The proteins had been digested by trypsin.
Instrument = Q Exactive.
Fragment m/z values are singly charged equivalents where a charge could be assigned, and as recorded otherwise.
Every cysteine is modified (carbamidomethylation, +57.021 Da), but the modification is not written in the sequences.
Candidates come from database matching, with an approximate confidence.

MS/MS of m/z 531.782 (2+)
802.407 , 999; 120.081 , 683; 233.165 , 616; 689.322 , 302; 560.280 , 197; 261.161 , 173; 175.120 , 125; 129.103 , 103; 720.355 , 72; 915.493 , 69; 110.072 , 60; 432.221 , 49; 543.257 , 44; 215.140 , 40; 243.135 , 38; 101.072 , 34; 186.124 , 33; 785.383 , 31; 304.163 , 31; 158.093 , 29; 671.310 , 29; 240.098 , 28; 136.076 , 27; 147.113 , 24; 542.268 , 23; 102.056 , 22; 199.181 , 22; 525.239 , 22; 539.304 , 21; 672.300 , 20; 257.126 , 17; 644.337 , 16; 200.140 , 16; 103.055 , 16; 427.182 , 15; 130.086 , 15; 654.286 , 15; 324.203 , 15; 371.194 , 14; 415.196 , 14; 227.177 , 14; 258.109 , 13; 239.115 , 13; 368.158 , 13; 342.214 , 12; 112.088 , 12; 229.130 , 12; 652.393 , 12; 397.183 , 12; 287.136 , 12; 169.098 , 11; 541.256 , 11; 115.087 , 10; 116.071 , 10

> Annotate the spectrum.
101.072 [immonium Q], 102.056 [immonium E], 112.088 [immonium R-NH3], 120.081 [immonium F], 158.093 [y1-NH3], 175.120 [y1], 199.181 [internal IL-CO], 215.140 [internal LE-CO], 227.177 [internal IL], 229.130 [internal QQ-CO], 233.165 [a2], 240.098 [internal EQ-H2O], 243.135 [internal LE], 257.126 [internal QQ], 258.109 [internal EQ], 261.161 [b2], 287.136 [y2-NH3], 304.163 [y2], 371.194 [internal LEQ], 415.196 [y3-NH3], 432.221 [y3], 542.268 [y4-H2O], 543.257 [y4-NH3], 560.280 [y4], 671.310 [y5-H2O], 672.300 [y5-NH3], 689.322 [y5], 785.383 [y6-NH3], 802.407 [y6], 915.493 [y7]

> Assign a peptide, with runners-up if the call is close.
FILEQQER (0.99)

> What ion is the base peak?
It is y6 at m/z 802.407: the last 6 residues (LEQQER), charge 1+.